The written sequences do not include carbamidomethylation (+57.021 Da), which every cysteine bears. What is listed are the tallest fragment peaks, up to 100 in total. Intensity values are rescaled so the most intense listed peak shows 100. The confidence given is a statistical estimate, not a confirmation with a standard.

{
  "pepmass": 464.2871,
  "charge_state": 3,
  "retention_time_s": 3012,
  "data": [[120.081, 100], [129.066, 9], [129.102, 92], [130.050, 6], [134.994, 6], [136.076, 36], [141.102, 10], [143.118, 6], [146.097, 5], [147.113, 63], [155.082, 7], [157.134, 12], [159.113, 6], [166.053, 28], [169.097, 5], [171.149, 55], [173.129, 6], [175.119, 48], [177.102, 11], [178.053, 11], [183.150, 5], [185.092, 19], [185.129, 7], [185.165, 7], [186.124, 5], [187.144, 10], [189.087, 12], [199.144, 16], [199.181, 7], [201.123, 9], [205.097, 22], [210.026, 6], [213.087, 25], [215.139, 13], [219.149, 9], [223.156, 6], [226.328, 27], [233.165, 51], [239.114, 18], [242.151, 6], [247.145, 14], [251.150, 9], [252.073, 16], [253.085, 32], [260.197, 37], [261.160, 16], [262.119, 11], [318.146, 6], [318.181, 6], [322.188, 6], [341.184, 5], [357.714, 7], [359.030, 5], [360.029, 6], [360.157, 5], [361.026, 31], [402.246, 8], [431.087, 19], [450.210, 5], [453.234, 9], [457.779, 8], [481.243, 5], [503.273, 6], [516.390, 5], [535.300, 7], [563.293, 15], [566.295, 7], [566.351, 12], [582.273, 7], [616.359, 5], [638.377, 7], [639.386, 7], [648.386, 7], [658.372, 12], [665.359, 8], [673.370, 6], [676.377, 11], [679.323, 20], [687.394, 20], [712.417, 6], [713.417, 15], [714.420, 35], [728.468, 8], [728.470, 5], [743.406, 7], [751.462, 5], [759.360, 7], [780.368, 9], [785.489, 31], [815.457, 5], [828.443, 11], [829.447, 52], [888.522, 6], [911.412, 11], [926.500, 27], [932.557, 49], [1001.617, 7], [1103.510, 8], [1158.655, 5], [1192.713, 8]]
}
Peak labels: 120.081 [imm. F], 129.102 [y1-H2O], 147.113 [y1], 171.149 [a2], 199.144 [b2], 260.197 [y2], 318.181 [internal IFG], 341.184 [internal PDK], 457.779 [y8-H2O^2+], 516.390 [y4], 728.468 [y6], 785.489 [y7], 932.557 [y8], 1192.713 [y10]
Sequence: VVFIFGPDKKLK
Chance of being right: 99%
Could also be: none in contention
Monoisotopic mass: 1389.8384 Da | Error: +0.8 ppm | Matched intensity: 31% | Cleavages seen: 7 of 11 | Precursor neutral mass: 1389.839 Da | Order not shown by the fragments: F3-I4, P7-D8

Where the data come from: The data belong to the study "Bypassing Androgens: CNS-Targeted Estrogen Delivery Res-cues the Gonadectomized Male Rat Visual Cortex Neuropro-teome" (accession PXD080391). The specimen is from Rattus norvegicus. Sample conditions: strain: Brown Norway; material: visual cortex. Peptides were produced with trypsin as the protease. Instrument of acquisition: Orbitrap Exploris 480.